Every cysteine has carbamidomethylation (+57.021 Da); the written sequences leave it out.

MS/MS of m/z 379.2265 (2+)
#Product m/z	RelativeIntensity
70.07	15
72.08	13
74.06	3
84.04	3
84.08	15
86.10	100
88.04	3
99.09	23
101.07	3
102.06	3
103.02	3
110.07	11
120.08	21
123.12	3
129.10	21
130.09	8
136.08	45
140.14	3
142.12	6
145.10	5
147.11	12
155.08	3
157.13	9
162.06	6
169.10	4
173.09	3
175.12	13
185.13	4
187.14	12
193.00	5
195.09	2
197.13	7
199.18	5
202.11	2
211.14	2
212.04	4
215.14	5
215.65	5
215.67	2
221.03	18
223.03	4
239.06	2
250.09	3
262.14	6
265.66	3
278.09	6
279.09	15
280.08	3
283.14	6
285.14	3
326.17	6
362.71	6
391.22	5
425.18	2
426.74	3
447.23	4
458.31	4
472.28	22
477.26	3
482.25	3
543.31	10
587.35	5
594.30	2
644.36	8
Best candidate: ITAPLDK - 90%
Mods: none; Molecular formula: C34H60N8O11; Monoisotopic mass: 756.4382 Da; Intensity explained: 45%; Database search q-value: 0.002; Precursor neutral mass: 756.438 Da; Order taken from the database: P4-L5
Peak assignments: 147.11 is y1, 262.14 is y2, 472.28 is y4, 543.31 is y5, 644.36 is y6, 215.14 is b2, 129.10 is y1-18, 130.09 is y1-17, 197.13 is b2-18, 187.14 is a2, 326.17 is internal PLD, 70.07 is immonium P, 74.06 is immonium T, 84.08 is immonium K-17, 86.10 is immonium L/I, 88.04 is immonium D

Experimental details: The sample was prepared from Ectocarpus siliculosus. Histones acid-extracted from isolated nuclei, TCA-precipitated, separated on 14% SDS-PAGE; bands excised and digested with trypsin/LysC (or chymotrypsin, ArgC, elastase); nanoLC-MS/MS on Q Exactive HF-X or TripleTOF 6600, Mascot search. The sample: strain: Ec32; material: histones from isolated nuclei; extract: acid-extracted histones, SDS-PAGE gel band, protease digest. Proteins were subjected to digestion with trypsin. Which instrument and fragmentation? Q Exactive HF-X and HCD.